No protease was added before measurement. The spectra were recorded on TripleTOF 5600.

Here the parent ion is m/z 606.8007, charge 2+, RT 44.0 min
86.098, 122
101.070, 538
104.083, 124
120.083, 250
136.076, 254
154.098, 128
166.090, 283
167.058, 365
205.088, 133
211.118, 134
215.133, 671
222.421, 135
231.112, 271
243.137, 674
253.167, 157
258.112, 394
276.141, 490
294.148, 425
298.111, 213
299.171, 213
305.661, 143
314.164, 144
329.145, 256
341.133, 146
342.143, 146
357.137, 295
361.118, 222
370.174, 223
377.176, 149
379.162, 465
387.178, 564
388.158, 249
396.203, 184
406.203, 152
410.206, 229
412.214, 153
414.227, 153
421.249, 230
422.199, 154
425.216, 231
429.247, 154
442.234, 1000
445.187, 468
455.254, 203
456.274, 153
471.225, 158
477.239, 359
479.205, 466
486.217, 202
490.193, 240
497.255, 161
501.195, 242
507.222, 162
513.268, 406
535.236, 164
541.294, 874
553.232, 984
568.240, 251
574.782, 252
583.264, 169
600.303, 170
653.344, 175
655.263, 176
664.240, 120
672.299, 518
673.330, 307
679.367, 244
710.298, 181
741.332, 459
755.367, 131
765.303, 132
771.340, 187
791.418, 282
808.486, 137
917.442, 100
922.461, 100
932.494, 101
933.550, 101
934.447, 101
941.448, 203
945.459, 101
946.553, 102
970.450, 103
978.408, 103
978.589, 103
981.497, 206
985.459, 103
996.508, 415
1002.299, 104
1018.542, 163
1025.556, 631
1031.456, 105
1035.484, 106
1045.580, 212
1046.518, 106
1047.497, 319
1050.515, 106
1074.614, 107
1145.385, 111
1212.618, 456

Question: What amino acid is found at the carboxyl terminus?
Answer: Phenylalanine, i.e. F.

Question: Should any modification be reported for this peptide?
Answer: No modifications to list.

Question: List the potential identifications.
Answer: LEQAVSYQQF - 95%

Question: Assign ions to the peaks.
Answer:
86.098  imm(L/I)
101.070  imm(Q)
120.083  imm(F)
136.076  imm(Y)
243.137  b2+
294.148  y2+
299.171  QAV internal
329.145  EQA internal
379.162  SYQ internal
422.199  y3+
442.234  b4+
507.222  SYQQ internal
541.294  b5+
568.240  y4-NH3+
655.263  y5-NH3+
672.299  y5+
970.450  y8+
1047.497  b9+

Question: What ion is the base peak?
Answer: The ion observed at m/z 442.234 is b4+. It represents the first 4 residues (LEQA), charge 1+.

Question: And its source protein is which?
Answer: Phosphatidate phosphatase LPIN1 (LPIN1, Q14693), residues 484 to 493.